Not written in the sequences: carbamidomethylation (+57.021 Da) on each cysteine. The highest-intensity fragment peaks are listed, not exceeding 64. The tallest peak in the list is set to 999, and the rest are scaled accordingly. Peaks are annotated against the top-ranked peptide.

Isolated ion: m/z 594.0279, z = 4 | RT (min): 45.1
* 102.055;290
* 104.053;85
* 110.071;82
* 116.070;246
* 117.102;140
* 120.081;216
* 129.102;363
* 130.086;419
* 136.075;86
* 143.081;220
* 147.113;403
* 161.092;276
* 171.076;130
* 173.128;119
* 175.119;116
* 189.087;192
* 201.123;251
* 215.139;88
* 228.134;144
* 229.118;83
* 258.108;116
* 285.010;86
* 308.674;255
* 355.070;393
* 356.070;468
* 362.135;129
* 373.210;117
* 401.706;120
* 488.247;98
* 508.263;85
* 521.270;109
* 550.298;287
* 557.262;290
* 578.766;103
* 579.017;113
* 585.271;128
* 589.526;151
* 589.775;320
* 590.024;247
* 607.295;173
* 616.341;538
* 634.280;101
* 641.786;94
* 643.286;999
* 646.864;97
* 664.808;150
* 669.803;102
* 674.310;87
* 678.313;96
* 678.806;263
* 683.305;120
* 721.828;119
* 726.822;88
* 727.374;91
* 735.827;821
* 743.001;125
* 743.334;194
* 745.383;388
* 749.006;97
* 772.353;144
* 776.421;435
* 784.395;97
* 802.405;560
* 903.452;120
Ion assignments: y7 802.405, y5 616.341, y1-17 130.086, y1 147.113, y6 745.383, y1-18 129.102, prec-17^4+ 589.775, imm E 102.055, a2 161.092, y5^2+ 308.674, prec-17^4+ 13C 590.024, b2 189.087, prec-18^4+ 589.526, b2-18 171.076, y8 903.452, y7^2+ 401.706, y3 373.210, b3-18 258.108, y7-18 784.395, y6-18 727.374, imm M 104.053
Proposed peptide: STSIIIMLTDGDANTGESRPEK + a calcium ion in place of two protons (+37.947 Da) (site open)
Certainty: 40%
Alternatives: other 60%
Neutral mass: 2372.082 Da

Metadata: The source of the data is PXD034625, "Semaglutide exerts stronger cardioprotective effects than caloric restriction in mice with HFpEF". Taxon: Mus musculus. The sample: material: blood plasma. Digest: trypsin. Peptides were fragmented with HCD.